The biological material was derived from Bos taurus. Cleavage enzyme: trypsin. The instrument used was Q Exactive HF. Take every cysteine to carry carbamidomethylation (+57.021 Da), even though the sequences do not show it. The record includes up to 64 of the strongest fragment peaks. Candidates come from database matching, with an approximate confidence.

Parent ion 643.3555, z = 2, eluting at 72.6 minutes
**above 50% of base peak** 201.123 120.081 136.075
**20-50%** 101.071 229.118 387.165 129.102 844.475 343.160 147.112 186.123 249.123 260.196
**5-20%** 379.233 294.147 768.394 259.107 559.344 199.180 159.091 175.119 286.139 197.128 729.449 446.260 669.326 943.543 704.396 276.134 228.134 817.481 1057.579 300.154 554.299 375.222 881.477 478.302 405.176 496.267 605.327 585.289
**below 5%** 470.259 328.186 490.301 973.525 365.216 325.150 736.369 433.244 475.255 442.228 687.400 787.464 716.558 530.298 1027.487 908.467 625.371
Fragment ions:
- y1 +K, 147.112
- y2 +I, 260.196
- y3 +D, 375.222
- y4 +A, 446.260
- y5 +I, 559.344
- y7 +GI, 729.449
- y8 +D, 844.475
- y9 +V, 943.543
- y10 +N, 1057.579
- b2 +DL, 229.118
- b3 +N, 343.160
- b4 +V, 442.228
- y1-H2O, 129.102
- b3-H2O, 325.150
- a2, 201.123
- DGI internal, 286.139
- IAD internal, 300.154
Sequence: DLNVDGIIADIK (prob. 99%)
Mods: none
Formula: C56H96N14O20
Intensity explained: 43%
Bonds covered: 9 of 11
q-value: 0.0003
Protein: Keratin 84 (KRT84, F1N362)
Protein's organism: Bos taurus
Neutral mass: 1284.696 Da
Stretches of unproven order: D1-L2, G6-I7